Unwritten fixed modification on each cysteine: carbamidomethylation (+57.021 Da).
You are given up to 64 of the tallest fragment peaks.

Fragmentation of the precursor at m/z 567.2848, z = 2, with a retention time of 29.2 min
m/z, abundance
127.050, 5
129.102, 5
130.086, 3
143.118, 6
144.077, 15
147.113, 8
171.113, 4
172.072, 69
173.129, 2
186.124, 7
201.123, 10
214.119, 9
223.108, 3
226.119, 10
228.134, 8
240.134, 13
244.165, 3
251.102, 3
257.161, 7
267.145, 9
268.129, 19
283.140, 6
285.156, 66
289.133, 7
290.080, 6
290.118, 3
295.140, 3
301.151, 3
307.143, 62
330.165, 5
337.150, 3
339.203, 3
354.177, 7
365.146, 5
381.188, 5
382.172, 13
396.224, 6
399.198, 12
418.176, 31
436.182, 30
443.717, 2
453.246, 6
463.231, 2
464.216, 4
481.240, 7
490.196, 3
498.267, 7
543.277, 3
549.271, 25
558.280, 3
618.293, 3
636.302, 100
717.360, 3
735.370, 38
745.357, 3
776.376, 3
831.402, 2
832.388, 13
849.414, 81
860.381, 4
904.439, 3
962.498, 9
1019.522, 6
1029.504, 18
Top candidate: NGLNVSIECK (0.99)
Chemical formula: C46H80N14O17S; Precursor error: +0.3 ppm; Explained intensity: 87%; Cleavages seen: 9 of 9; Precursor neutral mass: 1132.555 Da; Order not fixed by the main ion series: none
Peak labels: 636.302 [y5] | 849.414 [y7] | 172.072 [b2] | 285.156 [b3] | 307.143 [y2] | 735.370 [y6] | 418.176 [y3-18] | 436.182 [y3] | 549.271 [y4] | 268.129 [b3-17] | 144.077 [a2] | 832.388 [y7-17] | 382.172 [b4-17] | 399.198 [b4] | 201.123 [internal-SI] | 962.498 [y8] | 267.145 [b3-18] | 214.119 [internal-NV] | 147.113 [y1] | 228.134 [internal-LN] | 186.124 [internal-NV-28] | 257.161 [a3] | 498.267 [b5] | 481.240 [b5-17] | 289.133 [y2-18] | 143.118 [internal-GL-28] | 1019.522 [y9] | 283.140 [internal-NVS-18] | 290.080 [internal-EC] | 129.102 [y1-18] | 330.165 [internal-SIE] | 381.188 [b4-18] | 171.113 [internal-GL] | 618.293 [y5-18] | 558.280 [precursor-18^2] | 490.196 [internal-SIEC] | 301.151 [internal-NVS] | 130.086 [y1-17] | 717.360 [y6-18] | 290.118 [y2-17] | 173.129 [internal-SI-28] | 831.402 [y7-18]

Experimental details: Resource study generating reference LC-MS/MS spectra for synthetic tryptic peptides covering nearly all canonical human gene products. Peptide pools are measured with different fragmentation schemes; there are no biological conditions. Sample conditions: run type: standard. The data were collected using HCD fragmentation. The sample consists of synthetic peptides.